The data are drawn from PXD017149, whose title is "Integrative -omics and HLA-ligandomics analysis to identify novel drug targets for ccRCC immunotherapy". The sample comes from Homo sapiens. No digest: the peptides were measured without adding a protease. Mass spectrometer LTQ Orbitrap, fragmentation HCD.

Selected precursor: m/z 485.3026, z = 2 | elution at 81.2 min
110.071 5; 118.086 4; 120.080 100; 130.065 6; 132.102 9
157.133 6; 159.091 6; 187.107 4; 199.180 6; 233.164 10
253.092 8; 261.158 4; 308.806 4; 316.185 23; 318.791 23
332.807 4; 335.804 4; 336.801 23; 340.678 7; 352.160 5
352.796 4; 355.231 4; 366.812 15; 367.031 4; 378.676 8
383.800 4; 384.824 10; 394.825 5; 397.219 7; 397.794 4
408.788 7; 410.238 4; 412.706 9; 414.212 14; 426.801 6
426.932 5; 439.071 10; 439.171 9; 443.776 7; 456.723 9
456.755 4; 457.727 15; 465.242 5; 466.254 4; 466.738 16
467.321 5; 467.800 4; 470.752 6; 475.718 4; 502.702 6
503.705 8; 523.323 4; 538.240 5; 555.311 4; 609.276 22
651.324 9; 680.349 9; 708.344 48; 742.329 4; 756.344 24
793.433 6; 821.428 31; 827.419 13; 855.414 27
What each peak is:
* 132.10 = y1+ +L
* 316.19 = y3+ +PS
* 355.23 = b3+ +ILQ
* 523.32 = b5-H2O+
* 199.18 = a2+
First choice: ILQVSIPSL (70%)